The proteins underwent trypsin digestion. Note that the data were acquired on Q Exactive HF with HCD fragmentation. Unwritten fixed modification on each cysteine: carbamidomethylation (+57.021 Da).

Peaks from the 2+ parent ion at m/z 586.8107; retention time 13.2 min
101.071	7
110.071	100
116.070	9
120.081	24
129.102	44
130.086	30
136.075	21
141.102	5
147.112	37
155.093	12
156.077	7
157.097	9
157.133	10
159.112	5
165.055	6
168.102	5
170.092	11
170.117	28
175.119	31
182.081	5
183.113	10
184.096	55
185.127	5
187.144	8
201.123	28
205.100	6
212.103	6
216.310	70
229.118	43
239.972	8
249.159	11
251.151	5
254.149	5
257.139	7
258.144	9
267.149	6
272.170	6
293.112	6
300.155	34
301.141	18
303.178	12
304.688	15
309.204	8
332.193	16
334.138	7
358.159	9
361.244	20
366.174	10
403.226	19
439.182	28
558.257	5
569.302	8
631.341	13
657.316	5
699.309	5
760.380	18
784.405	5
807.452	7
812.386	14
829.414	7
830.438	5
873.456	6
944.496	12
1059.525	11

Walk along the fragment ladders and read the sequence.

Precursor: m/z 586.8107; charge: 2+; neutral mass: 1171.607 Da.

y series (read from the C-terminus; start 19.018, water plus a proton):
y1 147.112: +128.094 = K
y3 332.193: +185.081 = a gap (could be A + N, or G + Q, in either order)
y4 403.226: +71.033 = A
y 631.341: +228.115 = a gap (could be D + L/I, or E + V, in either order)
y 760.380: +129.039 = E
y 873.456: +113.076 = L/I
y 944.496: +71.040 = A
y 1059.525: +115.029 = D
Gap from the last y ion to MH+: 113.09 = L/I

In the b series, reading runs from the N-terminus and begins at a proton (1.007):
b2 229.118: +228.111 = a gap (could be D + L/I, or E + V, or M + P, in either order)
b3 300.155: +71.037 = A

From these steps alone: LDALE<228.115>A<185.081>K. Any L could be I.

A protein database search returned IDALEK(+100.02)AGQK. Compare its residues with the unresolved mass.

K(+100.02) accounts for the 228.115 gap (calc. 228.111).
GQ accounts for the 185.081 gap (calc. 185.080).
Whole peptide: calculated 1171.608 Da, measured 1171.607.

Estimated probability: 0.99
Peak labels: 101.071 imm. Q, 129.102 y1-18, 130.086 y1-17, 147.112 y1, 201.123 a2, 229.118 b2, 258.144 y2-17, 300.155 b3, 332.193 y3, 403.226 y4, 631.341 y5, 760.380 y6, 873.456 y7, 944.496 y8, 1059.525 y9